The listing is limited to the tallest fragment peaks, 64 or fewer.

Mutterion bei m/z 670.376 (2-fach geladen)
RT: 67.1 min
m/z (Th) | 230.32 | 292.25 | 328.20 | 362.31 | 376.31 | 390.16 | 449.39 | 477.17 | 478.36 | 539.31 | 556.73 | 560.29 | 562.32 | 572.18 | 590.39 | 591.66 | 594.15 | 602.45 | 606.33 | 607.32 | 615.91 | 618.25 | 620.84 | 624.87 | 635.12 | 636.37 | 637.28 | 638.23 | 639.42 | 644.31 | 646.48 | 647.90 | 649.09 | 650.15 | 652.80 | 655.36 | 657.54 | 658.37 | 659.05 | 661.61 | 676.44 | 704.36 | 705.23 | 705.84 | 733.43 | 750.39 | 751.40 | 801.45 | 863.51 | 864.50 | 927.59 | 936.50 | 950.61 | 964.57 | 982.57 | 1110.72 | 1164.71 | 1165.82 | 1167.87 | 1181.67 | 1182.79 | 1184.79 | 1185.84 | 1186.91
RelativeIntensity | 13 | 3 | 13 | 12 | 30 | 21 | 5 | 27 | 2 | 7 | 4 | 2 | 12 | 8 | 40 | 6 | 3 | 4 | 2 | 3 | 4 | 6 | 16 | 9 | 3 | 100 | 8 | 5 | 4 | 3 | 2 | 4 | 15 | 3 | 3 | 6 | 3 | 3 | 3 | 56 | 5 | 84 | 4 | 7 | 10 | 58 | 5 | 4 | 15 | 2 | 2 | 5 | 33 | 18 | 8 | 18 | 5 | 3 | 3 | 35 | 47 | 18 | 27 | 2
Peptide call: (+229.16)-C(+57.02)SINPYK(+229.16) - 99%
Mods: a TMT 6/10/11-plex tag on the N-terminus, carbamidomethylation on C1 and a TMT 6/10/11-plex tag on K7 | Backbone bonds with an ion: 6 of 6 | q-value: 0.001 | Protein match: Uncharacterized protein (PAPYR_10186, A0ABQ8U6J9) | Location: 3-9 | Observed mass: 1338.737 Da | Order not shown by the fragments: none
Assigned peaks: 362.31 a(1), 376.31 y(1), 390.16 b(1), 477.17 b(2), 478.36 b(2) isotope, 539.31 y(2), 562.32 a(3), 590.39 b(3), 636.37 y(3), 637.28 y(3) isotope, 661.61 parent-H2O^2+, 704.36 b(4), 705.23 b(4) isotope, 733.43 y(4)-NH3, 750.39 y(4), 751.40 y(4) isotope, 801.45 b(5), 863.51 y(5), 864.50 y(5) isotope, 936.50 a(6), 950.61 y(6), 964.57 b(6)

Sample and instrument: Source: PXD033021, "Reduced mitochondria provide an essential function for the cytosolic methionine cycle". Species: Paratrimastix pyriformis. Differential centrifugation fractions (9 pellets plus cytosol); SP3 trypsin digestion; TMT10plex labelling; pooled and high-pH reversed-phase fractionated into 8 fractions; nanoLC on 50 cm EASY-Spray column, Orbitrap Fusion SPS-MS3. Recorded for this sample: material: cells; tmt channels: differential centrifugation subcellular fractions (LOPIT). Proteolytic enzyme: trypsin. Recorded with CID fragmentation (instrument: Orbitrap Fusion). The fragment scans are low resolution (about ±0.5 m/z).